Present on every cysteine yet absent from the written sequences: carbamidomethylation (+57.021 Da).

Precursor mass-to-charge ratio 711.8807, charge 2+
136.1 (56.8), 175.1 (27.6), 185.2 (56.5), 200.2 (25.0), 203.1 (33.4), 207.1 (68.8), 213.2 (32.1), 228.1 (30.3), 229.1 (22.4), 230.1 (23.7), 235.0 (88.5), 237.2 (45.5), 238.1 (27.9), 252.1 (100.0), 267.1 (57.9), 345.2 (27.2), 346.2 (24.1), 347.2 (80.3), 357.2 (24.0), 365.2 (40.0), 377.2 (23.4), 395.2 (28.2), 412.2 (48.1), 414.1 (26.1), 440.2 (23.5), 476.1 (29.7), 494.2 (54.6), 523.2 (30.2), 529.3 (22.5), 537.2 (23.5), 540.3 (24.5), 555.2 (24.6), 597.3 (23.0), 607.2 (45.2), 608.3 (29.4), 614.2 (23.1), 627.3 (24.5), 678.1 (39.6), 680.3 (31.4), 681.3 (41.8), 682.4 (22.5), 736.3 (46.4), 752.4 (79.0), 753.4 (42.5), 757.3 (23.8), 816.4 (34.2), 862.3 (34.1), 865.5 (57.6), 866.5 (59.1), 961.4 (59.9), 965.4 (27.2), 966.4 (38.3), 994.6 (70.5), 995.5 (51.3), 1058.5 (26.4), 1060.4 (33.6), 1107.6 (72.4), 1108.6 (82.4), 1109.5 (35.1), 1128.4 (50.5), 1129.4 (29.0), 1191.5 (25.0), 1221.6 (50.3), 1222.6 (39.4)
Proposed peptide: HNIEIAGLVPGM(ox)R 99%
PTMs: oxidation on M12
Monoisotopic mass: 1421.7449 Da
Precursor mass error: +1.4 ppm
Matched intensity: 22%
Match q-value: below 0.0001
From protein: Uncharacterized protein (Tery_4045, Q10XG5)
Position in protein: 107-119
Organism: Trichodesmium erythraeum
Precursor neutral mass: 1421.747 Da
Residues whose order the peaks leave open: H1-N2, G7-M12
Explained peaks: 175.1 -> y1; 816.4 -> y8; 1058.5 -> y10; 252.1 -> b2; 365.2 -> b3; 494.2 -> b4; 607.2 -> b5; 678.1 -> b6; 235.0 -> b2-NH3; 347.2 -> b3-H2O; 476.1 -> y4 or b4-H2O

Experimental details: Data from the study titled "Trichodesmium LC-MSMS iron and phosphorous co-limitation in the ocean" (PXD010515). Taxonomy: Trichodesmium erythraeum IMS101. The sample: strain: IMS101. Protease: trypsin. Data were collected on Orbitrap Fusion. Expect fragment mass errors of up to 0.5 m/z.